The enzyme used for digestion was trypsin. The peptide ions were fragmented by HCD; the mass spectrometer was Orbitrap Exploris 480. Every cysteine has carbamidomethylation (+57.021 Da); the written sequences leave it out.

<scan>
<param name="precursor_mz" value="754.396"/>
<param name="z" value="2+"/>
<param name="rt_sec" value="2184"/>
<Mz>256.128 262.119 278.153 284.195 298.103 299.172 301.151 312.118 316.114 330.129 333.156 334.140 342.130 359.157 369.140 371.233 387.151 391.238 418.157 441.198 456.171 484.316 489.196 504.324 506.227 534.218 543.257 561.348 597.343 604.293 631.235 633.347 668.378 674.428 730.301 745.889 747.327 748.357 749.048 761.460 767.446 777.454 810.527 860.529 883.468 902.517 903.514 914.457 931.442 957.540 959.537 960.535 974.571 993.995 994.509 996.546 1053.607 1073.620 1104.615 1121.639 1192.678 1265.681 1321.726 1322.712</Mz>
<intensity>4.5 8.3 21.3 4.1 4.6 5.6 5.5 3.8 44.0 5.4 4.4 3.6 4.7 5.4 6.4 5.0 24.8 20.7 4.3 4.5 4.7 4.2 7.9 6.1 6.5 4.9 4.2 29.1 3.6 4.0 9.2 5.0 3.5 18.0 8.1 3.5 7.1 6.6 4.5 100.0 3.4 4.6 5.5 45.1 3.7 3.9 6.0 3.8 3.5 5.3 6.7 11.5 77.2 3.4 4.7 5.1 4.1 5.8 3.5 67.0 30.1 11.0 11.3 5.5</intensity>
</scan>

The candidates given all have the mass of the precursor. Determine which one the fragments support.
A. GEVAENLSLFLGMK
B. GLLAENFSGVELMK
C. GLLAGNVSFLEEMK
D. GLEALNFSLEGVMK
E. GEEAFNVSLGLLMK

E, that is, GEEAFNVSLGLLMK.

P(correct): 99%
Marked peaks: 262.119 = internal FN; 278.153 = y2; 284.195 = internal LGL; 298.103 = b3-H2O; 301.151 = internal NVS; 312.118 = internal EEA-H2O; 316.114 = b3; 330.129 = internal EEA; 333.156 = internal AFN; 359.157 = a4; 369.140 = b4-H2O; 387.151 = b4; 391.238 = y3; 504.324 = y4; 506.227 = a5; 534.218 = b5; 561.348 = y5; 631.235 = b6-NH3; 674.428 = y6; 730.301 = b7-NH3; 745.889 = p-NH3++; 747.327 = b7; 761.460 = y7; 860.529 = y8; 957.540 = y9-NH3; 974.571 = y9; 1104.615 = y10-NH3; 1121.639 = y10; 1192.678 = y11; 1321.726 = y12